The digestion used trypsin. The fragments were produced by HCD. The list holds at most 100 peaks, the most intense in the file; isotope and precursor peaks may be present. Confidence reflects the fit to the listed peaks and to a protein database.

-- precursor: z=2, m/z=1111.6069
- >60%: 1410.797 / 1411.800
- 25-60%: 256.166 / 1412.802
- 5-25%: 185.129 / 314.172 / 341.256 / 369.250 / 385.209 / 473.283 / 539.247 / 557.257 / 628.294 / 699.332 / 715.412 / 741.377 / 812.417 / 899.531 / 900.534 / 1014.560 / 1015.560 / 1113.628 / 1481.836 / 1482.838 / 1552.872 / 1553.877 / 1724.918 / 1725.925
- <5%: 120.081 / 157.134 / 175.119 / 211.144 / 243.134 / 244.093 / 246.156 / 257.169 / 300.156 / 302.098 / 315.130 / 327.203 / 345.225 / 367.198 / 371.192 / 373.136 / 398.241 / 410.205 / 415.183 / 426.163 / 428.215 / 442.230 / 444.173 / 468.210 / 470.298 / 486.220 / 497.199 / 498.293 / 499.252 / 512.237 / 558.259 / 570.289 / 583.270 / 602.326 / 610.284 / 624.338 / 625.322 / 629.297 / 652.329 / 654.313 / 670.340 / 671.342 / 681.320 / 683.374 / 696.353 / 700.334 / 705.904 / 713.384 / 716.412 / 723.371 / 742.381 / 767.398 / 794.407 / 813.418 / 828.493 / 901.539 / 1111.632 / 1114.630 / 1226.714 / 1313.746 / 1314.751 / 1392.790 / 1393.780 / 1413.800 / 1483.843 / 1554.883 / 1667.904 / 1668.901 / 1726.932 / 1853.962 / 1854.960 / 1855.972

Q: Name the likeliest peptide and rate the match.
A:
- LAALEGDAAPSLVDALLEQVAR (0.99)

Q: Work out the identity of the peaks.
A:
157.134  a2
175.119  y1
185.129  b2
243.134  int(LE)
244.093  int(GDA)
246.156  y2
256.166  b3
257.169  b3 iso1
300.156  int(LEG)
302.098  int(EGD)
314.172  int(ALE)
315.130  int(GDAA)
341.256  a4
345.225  y3
369.250  b4
371.192  int(LEQ)
373.136  int(EGDA)
385.209  int(AALE)
415.183  int(LEGD)
428.215  int(EQVA)
470.298  a5
473.283  y4
498.293  b5
602.326  y5
652.329  b7-H2O
670.340  b7
671.342  b7 iso1
705.904  y13++
713.384  a8
715.412  y6
716.412  y6 iso1
723.371  b8-H2O
741.377  b8
742.381  b8 iso1
794.407  b9-H2O
812.417  b9
813.418  b9 iso1
828.493  y7
899.531  y8
900.534  y8 iso1
901.539  y8 iso2
1014.560  y9
1015.560  y9 iso1
1113.628  y10
1114.630  y10 iso1
1226.714  y11
1313.746  y12
1314.751  y12 iso1
1392.790  y13-H2O
1393.780  y13-NH3
1410.797  y13
1411.800  y13 iso1
1412.802  y13 iso2
1413.800  y13 iso3
1481.836  y14
1482.838  y14 iso1
1483.843  y14 iso2
1552.872  y15
1553.877  y15 iso1
1554.883  y15 iso2
1667.904  y16
1668.901  y16 iso1
1724.918  y17
1725.925  y17 iso1
1726.932  y17 iso2
1853.962  y18
1854.960  y18 iso1
1855.972  y18 iso2

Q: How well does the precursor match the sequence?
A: m/z (calc) = 1111.6050; error = +1.7 ppm.

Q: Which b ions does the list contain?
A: b2, b3, b4, b5, b7, b8 and b9.

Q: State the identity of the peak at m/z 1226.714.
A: The ion y11 accounts for m/z 1226.714: the last 11 residues (LVDALLEQVAR), charge 1+.